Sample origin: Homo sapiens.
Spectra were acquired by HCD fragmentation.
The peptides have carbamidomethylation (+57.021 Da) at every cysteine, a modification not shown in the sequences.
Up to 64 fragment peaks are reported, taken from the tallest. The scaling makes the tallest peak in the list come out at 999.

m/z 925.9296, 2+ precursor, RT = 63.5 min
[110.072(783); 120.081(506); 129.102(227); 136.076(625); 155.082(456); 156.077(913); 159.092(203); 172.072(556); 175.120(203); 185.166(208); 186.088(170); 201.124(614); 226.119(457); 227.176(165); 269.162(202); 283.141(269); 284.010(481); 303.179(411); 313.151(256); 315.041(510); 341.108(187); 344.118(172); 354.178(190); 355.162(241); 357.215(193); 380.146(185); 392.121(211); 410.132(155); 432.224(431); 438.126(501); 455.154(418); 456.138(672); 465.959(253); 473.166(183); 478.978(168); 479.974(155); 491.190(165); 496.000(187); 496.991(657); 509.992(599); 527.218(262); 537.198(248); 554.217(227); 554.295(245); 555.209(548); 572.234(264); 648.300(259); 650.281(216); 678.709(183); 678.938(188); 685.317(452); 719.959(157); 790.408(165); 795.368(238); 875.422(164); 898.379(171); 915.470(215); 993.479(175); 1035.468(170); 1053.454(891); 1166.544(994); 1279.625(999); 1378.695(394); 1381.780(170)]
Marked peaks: y1 +H = 156.077, y2 +I = 269.162, y3 +Y = 432.224, y5 +SE = 648.300, y6 +F = 795.368, y8 +EE = 1053.454, y9 +L = 1166.544, y10 +L = 1279.625, y11 +V = 1378.695, b4 = 344.118, b5 +E = 473.166, b6 +V = 572.234, b7 +L = 685.317, b5-H2O = 455.154, b5-NH3 = 456.138, b6-H2O = 554.217, b6-NH3 = 555.209, int GN = 172.072, int LL = 227.176, int SEY = 380.146, int FSEY = 527.218, imm(H) = 110.072, imm(F) = 120.081, imm(Y) = 136.076
Sequences that fit:
- DGNGEVLLEEFSEYIH	0.99
PTMs: none | Monoisotopic mass: 1849.8370 Da | Precursor mass error: +4.1 ppm | Explained intensity: 51% | Bonds covered: 10 of 15 | Measured neutral mass: 1849.845 Da